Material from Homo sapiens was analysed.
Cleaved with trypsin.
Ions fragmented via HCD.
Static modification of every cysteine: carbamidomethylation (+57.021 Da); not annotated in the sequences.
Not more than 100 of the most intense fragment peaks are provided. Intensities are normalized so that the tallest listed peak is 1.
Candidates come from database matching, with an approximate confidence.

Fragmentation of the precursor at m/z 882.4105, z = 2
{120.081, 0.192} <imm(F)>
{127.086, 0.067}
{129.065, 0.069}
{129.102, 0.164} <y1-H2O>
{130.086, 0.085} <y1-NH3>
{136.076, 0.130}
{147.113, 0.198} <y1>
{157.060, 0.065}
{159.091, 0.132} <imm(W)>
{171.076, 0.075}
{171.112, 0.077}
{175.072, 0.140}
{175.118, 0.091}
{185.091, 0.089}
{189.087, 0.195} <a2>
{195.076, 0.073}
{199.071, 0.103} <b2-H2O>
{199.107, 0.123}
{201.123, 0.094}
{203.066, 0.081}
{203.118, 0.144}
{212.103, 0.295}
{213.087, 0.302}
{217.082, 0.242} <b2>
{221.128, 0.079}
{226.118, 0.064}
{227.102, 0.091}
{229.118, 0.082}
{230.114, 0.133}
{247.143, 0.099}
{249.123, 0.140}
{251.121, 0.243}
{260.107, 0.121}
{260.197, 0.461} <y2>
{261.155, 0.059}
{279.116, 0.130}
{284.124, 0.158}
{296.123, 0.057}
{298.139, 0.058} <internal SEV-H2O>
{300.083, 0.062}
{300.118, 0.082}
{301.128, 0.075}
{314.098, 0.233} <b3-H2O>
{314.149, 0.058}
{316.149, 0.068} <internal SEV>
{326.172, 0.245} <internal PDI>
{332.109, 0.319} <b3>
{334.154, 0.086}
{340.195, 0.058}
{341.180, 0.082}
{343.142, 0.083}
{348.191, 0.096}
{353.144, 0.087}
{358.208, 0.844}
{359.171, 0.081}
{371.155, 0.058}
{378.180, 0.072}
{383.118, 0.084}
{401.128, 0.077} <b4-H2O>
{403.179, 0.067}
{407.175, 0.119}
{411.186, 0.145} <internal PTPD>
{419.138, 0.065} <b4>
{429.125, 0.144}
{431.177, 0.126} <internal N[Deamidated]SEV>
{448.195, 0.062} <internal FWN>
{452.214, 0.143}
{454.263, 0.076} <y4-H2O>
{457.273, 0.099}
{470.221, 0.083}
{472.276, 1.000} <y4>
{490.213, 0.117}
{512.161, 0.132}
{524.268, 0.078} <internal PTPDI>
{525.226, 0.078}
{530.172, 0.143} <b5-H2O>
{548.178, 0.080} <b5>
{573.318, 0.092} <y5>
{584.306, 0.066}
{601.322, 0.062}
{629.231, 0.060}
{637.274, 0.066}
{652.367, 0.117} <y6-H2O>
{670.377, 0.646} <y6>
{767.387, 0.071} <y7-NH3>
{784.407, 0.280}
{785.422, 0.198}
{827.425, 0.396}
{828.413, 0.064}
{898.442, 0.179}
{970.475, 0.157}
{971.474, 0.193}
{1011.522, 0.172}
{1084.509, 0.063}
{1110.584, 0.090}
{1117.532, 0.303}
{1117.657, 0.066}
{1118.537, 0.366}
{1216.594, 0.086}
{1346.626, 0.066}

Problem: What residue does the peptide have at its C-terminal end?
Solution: K, that is, lysine.

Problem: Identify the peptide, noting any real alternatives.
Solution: TDN[Deamidated]SEVFWNPTPDIK, probability 99%

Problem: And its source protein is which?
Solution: Oxysterol-binding protein-related protein 8 (OSBPL8, Q9BZF1), residues 650 to 664.

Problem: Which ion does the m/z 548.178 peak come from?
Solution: You are looking at b5 at m/z 548.178, which corresponds to the first 5 residues (TDNSE), charge 1+.

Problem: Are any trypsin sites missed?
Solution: Missed sites: 0.

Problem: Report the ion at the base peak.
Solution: The m/z 472.276 peak is y4, meaning the last 4 residues (PDIK), charge 1+.